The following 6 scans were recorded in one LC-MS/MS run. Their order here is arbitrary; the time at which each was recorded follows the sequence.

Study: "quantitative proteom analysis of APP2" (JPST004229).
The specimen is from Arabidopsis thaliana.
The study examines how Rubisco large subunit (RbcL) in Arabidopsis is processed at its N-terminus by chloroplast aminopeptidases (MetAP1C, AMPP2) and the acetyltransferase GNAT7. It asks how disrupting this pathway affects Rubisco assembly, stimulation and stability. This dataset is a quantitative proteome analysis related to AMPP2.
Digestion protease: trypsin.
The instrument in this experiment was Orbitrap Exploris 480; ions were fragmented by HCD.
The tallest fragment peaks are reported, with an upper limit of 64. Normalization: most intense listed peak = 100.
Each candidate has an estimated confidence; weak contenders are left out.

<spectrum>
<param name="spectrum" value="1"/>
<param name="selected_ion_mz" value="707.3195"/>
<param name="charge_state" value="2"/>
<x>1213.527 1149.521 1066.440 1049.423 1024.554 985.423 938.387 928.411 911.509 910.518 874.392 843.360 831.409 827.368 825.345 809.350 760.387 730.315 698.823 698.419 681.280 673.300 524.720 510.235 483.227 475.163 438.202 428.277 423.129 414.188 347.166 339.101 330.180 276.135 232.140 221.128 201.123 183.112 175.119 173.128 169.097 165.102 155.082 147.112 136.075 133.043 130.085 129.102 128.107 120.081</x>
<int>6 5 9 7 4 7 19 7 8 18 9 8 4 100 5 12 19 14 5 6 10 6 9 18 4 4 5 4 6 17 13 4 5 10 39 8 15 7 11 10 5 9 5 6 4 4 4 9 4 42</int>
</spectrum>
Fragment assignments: {"120.081": "immonium F", "938.387": "y_8", "201.123": "b_2", "809.350": "y_7", "173.128": "a_2", "681.280": "y_6", "524.720": "y_9-H2O++", "129.102": "y_1-H2O", "1066.440": "y_9", "874.392": "y_8-CH4SO", "183.112": "b_2-H2O", "1049.423": "y_9-NH3", "147.112": "y_1", "1213.527": "y_10", "1149.521": "y_10-CH4SO", "330.180": "b_3-H2O", "438.202": "y_4", "130.085": "y_1-NH3"}
Proposed peptides:
  VTFQEQENGM(+15.99)SK [secure, 99%]
Retention time: 17.8 min

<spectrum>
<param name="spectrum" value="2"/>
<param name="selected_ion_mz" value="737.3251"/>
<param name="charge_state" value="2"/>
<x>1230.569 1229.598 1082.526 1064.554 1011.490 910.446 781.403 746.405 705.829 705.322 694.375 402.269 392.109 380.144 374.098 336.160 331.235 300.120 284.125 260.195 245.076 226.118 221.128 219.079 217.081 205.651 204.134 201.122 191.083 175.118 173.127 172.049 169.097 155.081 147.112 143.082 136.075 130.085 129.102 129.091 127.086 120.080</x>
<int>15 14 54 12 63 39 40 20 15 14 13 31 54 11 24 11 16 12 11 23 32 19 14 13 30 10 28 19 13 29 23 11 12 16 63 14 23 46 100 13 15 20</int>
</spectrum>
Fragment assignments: {"129.102": "y_1-H2O", "1011.490": "y_9", "147.112": "y_1", "1082.526": "y_10", "392.109": "b_3", "130.085": "y_1-NH3", "781.403": "y_7", "910.446": "y_8", "245.076": "b_2", "402.269": "y_4", "217.081": "a_2", "374.098": "b_3-H2O", "136.075": "immonium Y", "260.195": "y_2", "331.235": "y_3", "705.829": "precursor-CH4SO++ 13C", "705.322": "precursor-CH4SO++", "143.082": "int(AA)", "694.375": "y_6", "219.079": "int(M(+15.99)A)", "191.083": "int(M(+15.99)A-CO)", "380.144": "int(ESY)"}
Proposed peptides:
  DEM(+15.99)ATESYEAAIK [secure, 99%]
Retention time: 30.7 min

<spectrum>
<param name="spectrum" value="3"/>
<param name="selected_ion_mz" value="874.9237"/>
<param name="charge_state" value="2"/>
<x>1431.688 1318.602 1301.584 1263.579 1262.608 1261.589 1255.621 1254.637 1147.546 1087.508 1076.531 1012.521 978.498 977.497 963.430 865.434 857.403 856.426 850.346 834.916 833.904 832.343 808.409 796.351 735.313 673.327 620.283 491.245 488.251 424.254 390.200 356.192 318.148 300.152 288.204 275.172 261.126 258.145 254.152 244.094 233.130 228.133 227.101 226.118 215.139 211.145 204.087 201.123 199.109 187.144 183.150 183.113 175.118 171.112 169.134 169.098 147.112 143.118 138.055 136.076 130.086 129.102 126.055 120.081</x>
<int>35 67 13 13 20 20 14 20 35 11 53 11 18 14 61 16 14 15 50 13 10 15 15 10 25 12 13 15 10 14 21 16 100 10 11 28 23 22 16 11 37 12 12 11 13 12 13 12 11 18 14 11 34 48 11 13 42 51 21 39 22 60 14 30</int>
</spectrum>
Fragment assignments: {"318.148": "b_3", "1318.602": "y_12", "963.430": "y_8", "129.102": "y_1-H2O", "1076.531": "y_9", "143.118": "a_2", "850.346": "y_7", "171.112": "b_2", "147.112": "y_1", "233.130": "int(LM(+15.99)-CO)", "1147.546": "y_10", "1431.688": "y_13", "275.172": "y_2", "735.313": "y_6", "261.126": "int(LM(+15.99))", "258.145": "y_2-NH3", "130.086": "y_1-NH3", "390.200": "y_3", "1261.589": "y_11", "356.192": "int(IGNA)", "832.343": "y_7-H2O", "491.245": "y_4", "424.254": "b_5-CH4SO", "620.283": "y_5", "1301.584": "y_12-NH3", "673.327": "b_7", "244.094": "int(DQ)", "488.251": "b_5"}
Proposed peptides:
  GLM(+15.99)IGNALLDDETDQK [secure, 99%]
Retention time: 45.9 min

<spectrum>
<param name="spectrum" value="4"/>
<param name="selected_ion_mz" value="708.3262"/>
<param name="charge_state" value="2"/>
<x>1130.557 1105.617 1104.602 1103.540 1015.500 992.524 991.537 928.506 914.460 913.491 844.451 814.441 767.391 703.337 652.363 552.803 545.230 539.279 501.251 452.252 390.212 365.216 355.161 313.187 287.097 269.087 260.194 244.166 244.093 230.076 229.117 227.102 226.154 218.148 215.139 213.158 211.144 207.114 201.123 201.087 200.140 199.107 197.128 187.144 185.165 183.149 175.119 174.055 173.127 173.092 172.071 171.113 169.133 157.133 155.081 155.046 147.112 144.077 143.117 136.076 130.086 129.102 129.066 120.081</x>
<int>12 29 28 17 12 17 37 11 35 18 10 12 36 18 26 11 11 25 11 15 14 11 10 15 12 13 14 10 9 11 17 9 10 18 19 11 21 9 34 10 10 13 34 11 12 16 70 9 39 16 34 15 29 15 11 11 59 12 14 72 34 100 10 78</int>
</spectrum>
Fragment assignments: {"129.102": "y_1-H2O", "120.081": "immonium F", "147.112": "y_1", "767.391": "y_7", "914.460": "y_8", "172.071": "b_2", "130.086": "y_1-NH3", "201.123": "y_2-NH3", "652.363": "y_6", "539.279": "y_5", "218.148": "y_2", "452.252": "y_4", "269.087": "b_3-NH3", "1015.500": "y_9", "287.097": "int(GND)", "144.077": "a_2", "155.046": "b_2-NH3", "365.216": "y_3", "200.140": "y_2-H2O"}
Proposed peptides:
  NGNDTFDISSFAK [secure, 99%]
Retention time: 44.9 min

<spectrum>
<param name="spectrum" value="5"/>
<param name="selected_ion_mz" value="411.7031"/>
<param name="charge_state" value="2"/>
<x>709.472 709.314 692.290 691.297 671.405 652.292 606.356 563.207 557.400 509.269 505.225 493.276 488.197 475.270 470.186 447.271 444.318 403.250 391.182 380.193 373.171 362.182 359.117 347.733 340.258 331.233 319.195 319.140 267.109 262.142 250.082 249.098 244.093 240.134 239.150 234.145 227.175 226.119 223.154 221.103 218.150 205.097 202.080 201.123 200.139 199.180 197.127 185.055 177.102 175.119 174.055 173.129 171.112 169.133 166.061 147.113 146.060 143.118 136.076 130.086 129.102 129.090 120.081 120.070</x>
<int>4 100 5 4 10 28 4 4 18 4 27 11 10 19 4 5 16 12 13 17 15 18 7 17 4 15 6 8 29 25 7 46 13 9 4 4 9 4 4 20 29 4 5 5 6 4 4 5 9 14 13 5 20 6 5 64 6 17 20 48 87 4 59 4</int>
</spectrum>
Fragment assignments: {"709.314": "y_6", "129.102": "y_1-H2O", "147.113": "y_1", "120.081": "immonium F", "130.086": "y_1-NH3", "652.292": "y_5", "505.225": "y_4", "262.142": "y_2", "171.112": "b_2", "143.118": "a_2", "373.171": "y_3-H2O", "391.182": "y_3", "244.093": "int(NE)", "488.197": "y_4-NH3", "177.102": "int(GF-CO)", "319.140": "int(GFN)", "359.117": "int(NED)", "692.290": "y_6-NH3", "691.297": "y_6-H2O", "205.097": "int(GF)"}
Proposed peptides:
  LGFNEDK [secure, 99%]
Likely interfering peptide: EHILLAK, 2+, precursor 412.26. Ions: y_2 218.150, b_2 267.109, y_3 331.233, b_3 380.193, y_4 444.318, b_4 493.276, y_5 557.400, b_5 606.356
Retention time: 19.4 min

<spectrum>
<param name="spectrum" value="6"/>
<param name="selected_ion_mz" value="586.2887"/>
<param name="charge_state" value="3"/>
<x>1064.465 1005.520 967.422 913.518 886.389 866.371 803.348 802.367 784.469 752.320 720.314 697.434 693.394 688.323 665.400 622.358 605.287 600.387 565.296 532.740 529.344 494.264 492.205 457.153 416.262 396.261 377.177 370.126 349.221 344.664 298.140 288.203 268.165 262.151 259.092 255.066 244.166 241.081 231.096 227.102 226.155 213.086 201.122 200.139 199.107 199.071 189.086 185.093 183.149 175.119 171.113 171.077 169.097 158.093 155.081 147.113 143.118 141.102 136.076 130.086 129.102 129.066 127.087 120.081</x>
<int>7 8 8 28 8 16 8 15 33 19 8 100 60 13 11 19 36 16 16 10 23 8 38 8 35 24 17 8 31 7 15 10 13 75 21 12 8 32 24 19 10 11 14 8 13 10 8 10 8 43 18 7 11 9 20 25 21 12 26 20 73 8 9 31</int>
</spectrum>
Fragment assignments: {"262.151": "y_2", "693.394": "b_7", "175.119": "y_1", "492.205": "y_4", "605.287": "y_5", "396.261": "b_4", "622.358": "b_6", "752.320": "y_6", "377.177": "y_3", "866.371": "y_7", "565.296": "int(PGLPEA)", "802.367": "y_7-CH4SO", "298.140": "int(PEA)", "688.323": "y_6-CH4SO", "268.165": "int(PGL)", "665.400": "a_7", "532.740": "y_9++", "226.155": "b_2", "158.093": "y_1-NH3", "967.422": "y_8", "494.264": "b_10-H2O++", "1064.465": "y_9"}
Proposed peptides:
  KPGLPEAPTNM(+15.99)LDDSR [secure, 99%]
Likely interfering peptide: EEESPALGAIR, 2+, precursor 586.30. Ions: b_2 259.092, y_2 288.203, y_4 416.262, y_5 529.344, y_6 600.387, y_7 697.434, y_8 784.469
Retention time: 31.1 min